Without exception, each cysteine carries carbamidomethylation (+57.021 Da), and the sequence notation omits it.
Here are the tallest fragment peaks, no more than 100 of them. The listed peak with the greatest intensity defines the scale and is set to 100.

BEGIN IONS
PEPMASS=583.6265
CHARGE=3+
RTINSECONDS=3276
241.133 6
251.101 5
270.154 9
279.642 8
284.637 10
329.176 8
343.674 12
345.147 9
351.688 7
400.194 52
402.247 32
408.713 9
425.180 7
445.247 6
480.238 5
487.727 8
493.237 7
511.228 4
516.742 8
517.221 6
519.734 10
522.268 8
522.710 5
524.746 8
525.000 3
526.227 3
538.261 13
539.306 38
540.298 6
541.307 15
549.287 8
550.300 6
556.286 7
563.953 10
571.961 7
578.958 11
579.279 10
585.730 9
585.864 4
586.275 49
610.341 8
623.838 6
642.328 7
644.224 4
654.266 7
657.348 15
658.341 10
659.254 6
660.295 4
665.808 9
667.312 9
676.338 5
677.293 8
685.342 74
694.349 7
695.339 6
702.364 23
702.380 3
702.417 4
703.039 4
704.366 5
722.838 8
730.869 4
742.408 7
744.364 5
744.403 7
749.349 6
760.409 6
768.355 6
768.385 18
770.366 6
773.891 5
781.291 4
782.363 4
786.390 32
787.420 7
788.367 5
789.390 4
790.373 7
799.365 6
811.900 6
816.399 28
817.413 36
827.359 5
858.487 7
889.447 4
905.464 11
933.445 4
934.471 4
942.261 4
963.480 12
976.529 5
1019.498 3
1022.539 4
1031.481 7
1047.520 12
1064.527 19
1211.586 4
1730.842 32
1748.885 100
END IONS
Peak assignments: 402.247 = y3 +NLR | 539.306 = y4 +H | 270.154 = y4++ | 702.364 = y5 +Y | 351.688 = y5++ | 816.399 = y6 +N | 408.713 = y6++ | 963.480 = y7 +F | 1064.527 = y8 +T | 400.194 = b3 +RQD | 586.275 = b4 +W | 685.342 = b5 +V | 786.390 = b6 +T | 933.445 = b7 +F | 788.367 = y12-NH3++ | 284.637 = b4-H2O++ | 768.385 = b6-H2O | 665.808 = b10-NH3++ | 657.348 = a5 | 905.464 = a7 | 425.180 = internal FNY | 526.227 = internal TFNY
Sequence: RQDWVTFNYHNLR (0.99)
Modifications: none; Calculated mass: 1747.8543 Da; Precursor error: +1.9 ppm; Share of listed intensity explained: 41%; Bonds covered: 8 of 12; Source protein: WGR domain protein (Fjoh_4733, A5FAP3); Species: Flavobacterium johnsoniae; Measured neutral mass: 1747.858 Da; Stretches of unproven order: R1-D3, N11-R13

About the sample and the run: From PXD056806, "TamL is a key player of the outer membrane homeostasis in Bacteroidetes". Taxonomy: Flavobacterium johnsoniae. Conditions of this sample: medium: CYE medium. Proteolysis was carried out with trypsin. Instrument for these spectra: timsTOF Pro.